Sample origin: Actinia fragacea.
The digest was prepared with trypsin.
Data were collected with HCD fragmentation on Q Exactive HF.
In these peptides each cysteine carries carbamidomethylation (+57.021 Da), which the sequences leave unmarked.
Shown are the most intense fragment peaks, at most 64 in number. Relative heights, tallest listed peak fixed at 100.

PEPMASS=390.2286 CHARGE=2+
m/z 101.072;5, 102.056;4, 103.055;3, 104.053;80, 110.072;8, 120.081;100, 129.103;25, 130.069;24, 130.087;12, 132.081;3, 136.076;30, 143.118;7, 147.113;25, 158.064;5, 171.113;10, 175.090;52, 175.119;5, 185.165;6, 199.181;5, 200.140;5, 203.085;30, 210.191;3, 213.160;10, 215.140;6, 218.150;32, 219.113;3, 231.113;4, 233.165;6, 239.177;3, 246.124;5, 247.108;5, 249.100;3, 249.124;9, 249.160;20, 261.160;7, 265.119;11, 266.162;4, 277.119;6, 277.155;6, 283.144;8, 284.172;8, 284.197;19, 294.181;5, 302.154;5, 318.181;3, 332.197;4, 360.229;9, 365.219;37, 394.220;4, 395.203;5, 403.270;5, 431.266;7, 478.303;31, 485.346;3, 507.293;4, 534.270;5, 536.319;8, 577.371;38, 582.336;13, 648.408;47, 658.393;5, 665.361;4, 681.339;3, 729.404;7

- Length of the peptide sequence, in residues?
  It has 7 residues.

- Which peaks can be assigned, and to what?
  y1 at 147.113 | y2 at 218.150 | y3 at 365.219 | y4 at 478.303 | y5 at 577.371 | y6 at 648.408 | b2 at 203.085 | b3 at 302.154 | y1-H2O at 129.103 | y1-NH3 at 130.087 | y2-H2O at 200.140 | a2 at 175.090 | int AV-CO at 143.118 | int AV at 171.113 | int VL-CO at 185.165 | int VL at 213.160 | int FA at 219.113 | int LF-CO at 233.165 | int LF at 261.160 | int AVL at 284.197 | int LFA at 332.197 | int VLF at 360.229 | int AVLF at 431.266 | imm. M at 104.053 | imm. F at 120.081

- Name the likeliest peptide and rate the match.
  - MAVLFAK, confident, 99%

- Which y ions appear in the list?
  y1, y2, y3, y4, y5 and y6.

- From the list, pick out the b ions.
  b2 and b3.

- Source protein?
  Vinculin (LOC116293823, A0A6P8HPZ5, Actinia tenebrosa), residues 831 to 837.

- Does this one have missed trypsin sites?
  No.